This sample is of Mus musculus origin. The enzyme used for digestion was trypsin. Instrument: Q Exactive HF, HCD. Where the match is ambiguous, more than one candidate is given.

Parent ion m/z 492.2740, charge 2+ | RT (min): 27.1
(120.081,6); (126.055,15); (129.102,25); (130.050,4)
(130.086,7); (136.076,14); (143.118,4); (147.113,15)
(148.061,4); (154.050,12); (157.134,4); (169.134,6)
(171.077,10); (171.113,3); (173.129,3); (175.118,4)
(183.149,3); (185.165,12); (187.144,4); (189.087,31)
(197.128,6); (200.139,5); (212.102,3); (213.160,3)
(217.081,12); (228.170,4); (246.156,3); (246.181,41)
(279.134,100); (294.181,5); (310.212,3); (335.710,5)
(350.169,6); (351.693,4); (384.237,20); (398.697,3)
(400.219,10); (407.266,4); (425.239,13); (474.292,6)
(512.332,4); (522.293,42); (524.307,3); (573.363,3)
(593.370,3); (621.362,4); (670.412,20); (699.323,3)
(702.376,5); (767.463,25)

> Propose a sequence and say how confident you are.
SEPPVLDVK
How sure: confident, 99%
Lower-ranked matches: none

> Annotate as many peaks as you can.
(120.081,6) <n/a>; (126.055,15) <n/a>; (129.102,25) <y_1-H2O>; (130.050,4) <n/a>
(130.086,7) <y_1-NH3>; (136.076,14) <n/a>; (143.118,4) <n/a>; (147.113,15) <y_1>
(148.061,4) <n/a>; (154.050,12) <n/a>; (157.134,4) <n/a>; (169.134,6) <n/a>
(171.077,10) <n/a>; (171.113,3) <n/a>; (173.129,3) <n/a>; (175.118,4) <n/a>
(183.149,3) <n/a>; (185.165,12) <n/a>; (187.144,4) <n/a>; (189.087,31) <a_2>
(197.128,6) <n/a>; (200.139,5) <n/a>; (212.102,3) <n/a>; (213.160,3) <n/a>
(217.081,12) <b_2>; (228.170,4) <y_2-H2O>; (246.156,3) <n/a>; (246.181,41) <y_2>
(279.134,100) <n/a>; (294.181,5) <internal PPV>; (310.212,3) <internal PVL>; (335.710,5) <y_6++>
(350.169,6) <n/a>; (351.693,4) <n/a>; (384.237,20) <y_7++>; (398.697,3) <n/a>
(400.219,10) <n/a>; (407.266,4) <internal PPVL>; (425.239,13) <internal PVLD>; (474.292,6) <y_4>
(512.332,4) <n/a>; (522.293,42) <internal PPVLD>; (524.307,3) <internal PVLDV>; (573.363,3) <y_5>
(593.370,3) <n/a>; (621.362,4) <internal PPVLDV>; (670.412,20) <y_6>; (699.323,3) <n/a>
(702.376,5) <n/a>; (767.463,25) <y_7>

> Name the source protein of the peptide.
Cytochrome b-c1 complex subunit Rieske, mitochondrial (Uqcrfs1, Q9CR68), residues 38 to 46.

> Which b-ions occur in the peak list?
b2.